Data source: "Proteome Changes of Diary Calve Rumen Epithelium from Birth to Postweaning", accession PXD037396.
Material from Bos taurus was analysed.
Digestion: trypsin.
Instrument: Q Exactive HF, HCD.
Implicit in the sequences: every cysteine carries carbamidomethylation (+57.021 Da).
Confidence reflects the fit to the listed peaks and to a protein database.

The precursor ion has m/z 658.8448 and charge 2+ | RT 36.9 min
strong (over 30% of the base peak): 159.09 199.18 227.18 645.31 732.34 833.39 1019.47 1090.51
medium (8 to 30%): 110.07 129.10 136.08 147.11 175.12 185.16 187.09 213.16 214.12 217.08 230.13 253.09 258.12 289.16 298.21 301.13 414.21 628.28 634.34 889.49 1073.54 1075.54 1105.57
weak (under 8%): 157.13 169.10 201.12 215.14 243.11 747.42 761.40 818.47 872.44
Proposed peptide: LIAWTSPQNMR
Confidence: high, 99%
Mods: none
Calculated monoisotopic mass: 1315.6707 Da
Precursor mass error: +3.3 ppm
Matched intensity: 67%
Cleavages seen: 6 of 10
Fragment annotation: y1 at 175.12; y5 at 645.31; y6 at 732.34; y7 at 833.39; y8 at 1019.47; y9 at 1090.51; b2 at 227.18; b3 at 298.21; y5-NH3 at 628.28; a2 at 199.18; int(QN) at 243.11; int(AW) at 258.12; immonium W at 159.09